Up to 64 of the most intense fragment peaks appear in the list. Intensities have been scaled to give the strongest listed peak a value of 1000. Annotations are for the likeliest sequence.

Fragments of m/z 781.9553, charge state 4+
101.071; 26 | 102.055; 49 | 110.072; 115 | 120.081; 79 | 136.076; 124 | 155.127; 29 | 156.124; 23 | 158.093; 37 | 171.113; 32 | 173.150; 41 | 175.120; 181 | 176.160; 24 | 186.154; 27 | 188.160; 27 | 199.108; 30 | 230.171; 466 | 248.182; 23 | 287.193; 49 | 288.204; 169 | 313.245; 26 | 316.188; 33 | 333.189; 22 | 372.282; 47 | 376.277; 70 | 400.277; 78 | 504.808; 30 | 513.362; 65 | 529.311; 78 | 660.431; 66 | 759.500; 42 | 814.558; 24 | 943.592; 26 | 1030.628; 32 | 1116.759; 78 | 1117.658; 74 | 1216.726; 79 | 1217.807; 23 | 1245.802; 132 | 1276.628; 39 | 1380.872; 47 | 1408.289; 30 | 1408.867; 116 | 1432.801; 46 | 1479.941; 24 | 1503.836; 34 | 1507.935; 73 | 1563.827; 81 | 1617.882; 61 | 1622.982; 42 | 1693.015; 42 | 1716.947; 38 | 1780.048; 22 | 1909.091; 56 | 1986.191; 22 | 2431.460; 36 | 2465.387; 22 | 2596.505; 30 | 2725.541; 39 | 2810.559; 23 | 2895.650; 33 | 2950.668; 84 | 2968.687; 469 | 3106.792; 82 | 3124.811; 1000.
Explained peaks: y1 (175.12); y3 (333.19); y5 (529.31); y7 (943.59); y8 (1030.63); y9 (1117.66); y10 (1216.73); y12 (1432.80); y13 (1503.84); y14 (1617.88); y15 (1716.95); y19 (2465.39); y21 (2725.54); b1 (287.19); b2 (400.28); b3 (513.36); b4 (660.43); b5 (759.50); b6 (1116.76); b7 (1245.80); b8 (1408.87); b9 (1507.94); b11 (1693.02); b12 (1780.05); b13 (1909.09); b18 (2596.51); y1-NH3 (158.09); a2 (372.28); a7 (1217.81); a8 (1380.87); a9 (1479.94); precursor (3124.81); immonium E (102.06); immonium F (120.08); immonium Y (136.08); intact tag (230.17)
Sequence: (+229.16)-GILFVK(+229.16)EYVNASEVSSGK(+229.16)PVSAR (confident, 99%)
Modifications: a TMT 6/10/11-plex tag on the N-terminus, a TMT 6/10/11-plex tag on K6 and a TMT 6/10/11-plex tag on K18
Formula: C133[13C]12H237N32[15N]3O40
Monoisotopic mass: 3123.7901 Da
Error: +0.6 ppm
Bond coverage: 19 of 22
Protein: Zinc finger protein 185 (ZNF185, O15231)
Protein's organism: Homo sapiens

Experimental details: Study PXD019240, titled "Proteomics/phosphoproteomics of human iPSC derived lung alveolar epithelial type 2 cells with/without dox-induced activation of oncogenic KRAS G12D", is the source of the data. The sample is from Homo sapiens. The enzyme used for digestion was trypsin. Mass spectrometer: Q Exactive HF-X. Fragment m/z values are singly charged equivalents where a charge could be assigned, and as recorded otherwise.